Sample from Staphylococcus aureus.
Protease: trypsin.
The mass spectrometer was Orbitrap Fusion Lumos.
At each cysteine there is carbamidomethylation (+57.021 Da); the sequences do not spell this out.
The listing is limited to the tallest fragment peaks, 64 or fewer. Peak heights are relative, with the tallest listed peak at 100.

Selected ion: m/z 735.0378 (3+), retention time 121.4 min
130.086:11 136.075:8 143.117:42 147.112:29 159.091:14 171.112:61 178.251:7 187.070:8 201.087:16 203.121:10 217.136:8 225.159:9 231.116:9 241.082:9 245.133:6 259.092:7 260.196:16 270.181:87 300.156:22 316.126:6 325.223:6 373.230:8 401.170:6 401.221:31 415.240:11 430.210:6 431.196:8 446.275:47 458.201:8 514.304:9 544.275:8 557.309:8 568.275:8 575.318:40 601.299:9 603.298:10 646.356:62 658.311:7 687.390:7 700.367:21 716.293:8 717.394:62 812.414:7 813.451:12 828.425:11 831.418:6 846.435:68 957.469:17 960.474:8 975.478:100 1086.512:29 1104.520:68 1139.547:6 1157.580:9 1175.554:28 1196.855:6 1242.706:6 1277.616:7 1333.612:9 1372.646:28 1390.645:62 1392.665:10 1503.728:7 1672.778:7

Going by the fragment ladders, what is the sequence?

Precursor: m/z 735.0378; charge: 3+; neutral mass: 2202.092 Da.

y ions read from the C-terminal end; the starting point is water plus a proton (19.018):
y1 147.112: +128.094 = K
y2 260.196: +113.084 = L/I
y3 446.275: +186.079 = W
y4 575.318: +129.043 = E
y5 646.356: +71.038 = A
y6 717.394: +71.038 = A
y7 846.435: +129.041 = E
y8 975.478: +129.043 = E
y9 1104.520: +129.042 = E
y10 1175.554: +71.034 = A
y ion 1390.645: +215.091 = a gap that could be N + T, or Q + S
y ion 1503.728: +113.083 = L/I
Going from the last y ion to the whole peptide (MH+): 699.37 = a gap that this step does not resolve

b series, reading in from the N-terminus, initial value a proton (1.007):
b2 171.112: +170.105 = a gap that could be A + V, or G + L/I
b3 270.181: +99.069 = V
b4 401.221: +131.040 = M
b5 514.304: +113.083 = L/I
b ion 700.367: +186.063 = a gap that could be W, or A + D, or E + G
b ion 813.451: +113.084 = L/I

From these steps alone: [gap 170.105]VML[gap 186.063]L[gap 215.091]AEEEAAEWLK. L is written for L/I.

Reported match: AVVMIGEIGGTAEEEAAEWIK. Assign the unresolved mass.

AV accounts for the 170.105 gap (calc. 170.106).
GE accounts for the 186.063 gap (calc. 186.064).
GGT accounts for the 215.091 gap (calc. 215.091).
Whole peptide: calculated 2202.088 Da, measured 2202.092.

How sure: firm
Peak annotations: 130.086 -> y1-NH3; 143.117 -> a2; 147.112 -> y1; 159.091 -> Imm-W; 171.112 -> b2; 187.070 -> int. GE; 201.087 -> int. AE; 203.121 -> int. VM-CO; 217.136 -> int. MI-CO; 231.116 -> int. VM; 241.082 -> int. EE-H2O; 245.133 -> int. MI; 259.092 -> int. EE; 260.196 -> y2; 270.181 -> b3; 300.156 -> int. IGE; 316.126 -> int. EW; 401.221 -> b4; 431.196 -> int. MIGE; 446.275 -> y3; 458.201 -> int. AAEW; 514.304 -> b5; 557.309 -> y4-H2O; 575.318 -> y4; 646.356 -> y5; 658.311 -> y12-H2O++; 700.367 -> b7; 717.394 -> y6; 813.451 -> b8; 828.425 -> y7-H2O; 846.435 -> y7; 957.469 -> y8-H2O; 975.478 -> y8; 1086.512 -> y9-H2O; 1104.520 -> y9; 1175.554 -> y10; 1372.646 -> y13-H2O; 1390.645 -> y13; 1503.728 -> y14; 1672.778 -> y16-NH3